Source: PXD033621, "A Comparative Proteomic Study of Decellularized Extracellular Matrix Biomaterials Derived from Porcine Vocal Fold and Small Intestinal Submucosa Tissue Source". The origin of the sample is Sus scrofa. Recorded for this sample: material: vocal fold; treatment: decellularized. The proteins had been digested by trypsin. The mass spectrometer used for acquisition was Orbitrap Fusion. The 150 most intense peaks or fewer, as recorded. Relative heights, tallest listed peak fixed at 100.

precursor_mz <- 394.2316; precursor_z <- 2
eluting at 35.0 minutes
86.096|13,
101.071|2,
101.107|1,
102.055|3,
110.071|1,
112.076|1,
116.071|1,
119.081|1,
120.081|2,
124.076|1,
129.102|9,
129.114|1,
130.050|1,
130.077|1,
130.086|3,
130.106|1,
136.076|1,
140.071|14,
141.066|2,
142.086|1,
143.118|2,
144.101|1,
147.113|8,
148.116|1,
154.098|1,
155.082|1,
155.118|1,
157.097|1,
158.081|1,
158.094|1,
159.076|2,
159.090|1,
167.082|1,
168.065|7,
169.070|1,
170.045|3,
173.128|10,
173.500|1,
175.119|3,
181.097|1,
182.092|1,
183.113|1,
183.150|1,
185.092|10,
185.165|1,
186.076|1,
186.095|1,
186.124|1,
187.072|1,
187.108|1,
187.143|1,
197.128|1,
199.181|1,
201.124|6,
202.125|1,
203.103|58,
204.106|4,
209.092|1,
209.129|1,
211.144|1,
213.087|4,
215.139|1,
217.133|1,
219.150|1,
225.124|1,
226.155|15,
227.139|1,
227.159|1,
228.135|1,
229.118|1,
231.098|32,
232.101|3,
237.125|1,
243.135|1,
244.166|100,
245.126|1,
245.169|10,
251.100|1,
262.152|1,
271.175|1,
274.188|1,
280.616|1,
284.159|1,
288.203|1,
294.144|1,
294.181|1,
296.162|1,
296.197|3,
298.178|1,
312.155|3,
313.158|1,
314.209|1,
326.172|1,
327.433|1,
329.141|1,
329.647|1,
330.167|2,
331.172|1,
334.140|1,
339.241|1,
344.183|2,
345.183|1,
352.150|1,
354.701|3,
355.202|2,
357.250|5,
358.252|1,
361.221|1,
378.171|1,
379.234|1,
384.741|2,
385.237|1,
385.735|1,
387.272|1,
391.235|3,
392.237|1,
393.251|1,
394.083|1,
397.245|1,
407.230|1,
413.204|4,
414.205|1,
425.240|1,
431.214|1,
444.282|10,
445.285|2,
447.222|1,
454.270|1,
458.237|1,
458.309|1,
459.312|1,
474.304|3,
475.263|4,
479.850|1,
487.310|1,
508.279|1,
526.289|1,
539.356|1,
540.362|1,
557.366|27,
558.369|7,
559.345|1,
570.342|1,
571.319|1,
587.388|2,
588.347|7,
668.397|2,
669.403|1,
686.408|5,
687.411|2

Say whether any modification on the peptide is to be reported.
No modification to report.

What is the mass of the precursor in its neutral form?
The m/z less the proton mass (1.00728), all multiplied by 2, is 786.449 Da.

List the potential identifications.
TELSIPK
Posterior probability: 0.99

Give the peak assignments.
| m/z | ion |
|---|---|
| 147.113 | y1 |
| 244.166 | y2 |
| 357.250 | y3 |
| 444.282 | y4 |
| 557.366 | y5 |
| 686.408 | y6 |
| 231.098 | b2 |
| 344.183 | b3 |
| 431.214 | b4 |
| 129.102 | y1-H2O |
| 130.086 | y1-NH3 |
| 226.155 | y2-H2O |
| 227.139 | y2-NH3 |
| 339.241 | y3-H2O |
| 539.356 | y5-H2O |
| 668.397 | y6-H2O |
| 213.087 | b2-H2O |
| 326.172 | b3-H2O |
| 413.204 | b4-H2O |
| 526.289 | b5-H2O |
| 203.103 | a2 |
| 173.128 | internal LS-CO |
| 183.113 | internal LS-H2O |
| 183.150 | internal IP-CO |
| 201.124 | internal LS |
| 211.144 | internal IP |
| 215.139 | internal EL-CO |
| 225.124 | internal EL-H2O |
| 243.135 | internal EL |
| 296.197 | internal LSI-H2O |
| 298.178 | internal SIP |
| 312.155 | internal ELS-H2O |
| 314.209 | internal LSI |
| 330.167 | internal ELS |
| 86.096 | imm L/I |
| 101.107 | imm K |
| 102.055 | imm E |
| 148.116 | y1 13C |
| 202.125 | internal LS 13C |
| 204.106 | a2 13C |
| 227.159 | y2-H2O 13C |
| 232.101 | b2 13C |
| 245.169 | y2 13C |
| 313.158 | internal ELS-H2O 13C |
| 331.172 | internal ELS 13C |
| 345.183 | b3 13C |
| 358.252 | y3 13C |
| 414.205 | b4-H2O 13C |
| 445.285 | y4 13C |
| 540.362 | y5-H2O 13C |
| 558.369 | y5 13C |
| 669.403 | y6-H2O 13C |
| 687.411 | y6 13C |

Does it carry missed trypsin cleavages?
The peptide contains none.

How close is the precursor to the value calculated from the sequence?
The calculated m/z equals 394.2316; accordingly, the error equals -0.1 ppm.